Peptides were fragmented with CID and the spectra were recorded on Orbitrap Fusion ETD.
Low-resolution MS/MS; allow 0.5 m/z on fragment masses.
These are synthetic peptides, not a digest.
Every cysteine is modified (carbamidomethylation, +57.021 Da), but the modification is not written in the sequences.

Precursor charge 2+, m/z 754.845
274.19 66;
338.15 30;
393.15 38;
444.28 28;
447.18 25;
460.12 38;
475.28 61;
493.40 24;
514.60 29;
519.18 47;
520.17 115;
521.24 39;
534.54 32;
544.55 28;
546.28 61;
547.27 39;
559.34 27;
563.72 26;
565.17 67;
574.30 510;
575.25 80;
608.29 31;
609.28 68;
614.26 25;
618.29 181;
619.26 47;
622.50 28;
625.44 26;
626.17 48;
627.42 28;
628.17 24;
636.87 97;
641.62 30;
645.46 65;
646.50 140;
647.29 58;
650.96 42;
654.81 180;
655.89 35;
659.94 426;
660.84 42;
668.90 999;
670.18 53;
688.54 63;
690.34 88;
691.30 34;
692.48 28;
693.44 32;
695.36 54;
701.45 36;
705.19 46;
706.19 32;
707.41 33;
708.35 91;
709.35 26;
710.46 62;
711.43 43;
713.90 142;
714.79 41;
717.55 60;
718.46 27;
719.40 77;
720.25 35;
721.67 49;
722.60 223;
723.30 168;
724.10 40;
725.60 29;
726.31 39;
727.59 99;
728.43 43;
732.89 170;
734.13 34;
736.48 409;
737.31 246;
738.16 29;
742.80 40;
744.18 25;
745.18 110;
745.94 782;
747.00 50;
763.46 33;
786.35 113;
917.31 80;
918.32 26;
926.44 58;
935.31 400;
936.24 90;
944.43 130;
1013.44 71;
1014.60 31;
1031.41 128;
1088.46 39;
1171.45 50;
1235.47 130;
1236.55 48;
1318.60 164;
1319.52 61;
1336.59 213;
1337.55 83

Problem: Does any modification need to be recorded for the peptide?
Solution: Yes, this peptide carries oxidation on M12.

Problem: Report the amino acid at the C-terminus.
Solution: Glycine, G.

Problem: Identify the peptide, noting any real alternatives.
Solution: SLHHVPDSASGM(ox)TPG, 0.99

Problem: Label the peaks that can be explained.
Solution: y3 (274.19), y6 (565.17), y8 (723.30), y10 (935.31), y12 (1171.45), y13^2 (654.81), b3 (338.15), b4 (475.28), b5 (574.30), b7 (786.35), b9 (944.43), b10 (1031.41), b11 (1088.46), b12 (1235.47), b13 (1336.59), b13^2 (668.90), y5-H2O (460.12), y8-H2O (705.19), y10-H2O (917.31), b9-H2O (926.44), b10-H2O (1013.44), b13-H2O (1318.60), b13-H2O^2 (659.94), a4 (447.18), a5 (546.28), b12^2 or y7-H2O (618.29), parent-H2O^2 (745.94), b5 M+1 (575.25), y8 M+1 (724.10), y10-H2O M+1 (918.32), y10 M+1 (936.24), b10-H2O M+1 (1014.60), b12 M+1 (1236.55), b13-H2O M+1 (1319.52), b13 M+1 (1337.55)

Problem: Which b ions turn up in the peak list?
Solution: b3, b4, b5, b7, b9, b10, b11, b12 and b13.

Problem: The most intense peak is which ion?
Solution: m/z 668.90 is b13^2: the first 13 residues (SLHHVPDSASGMT), charge 2+.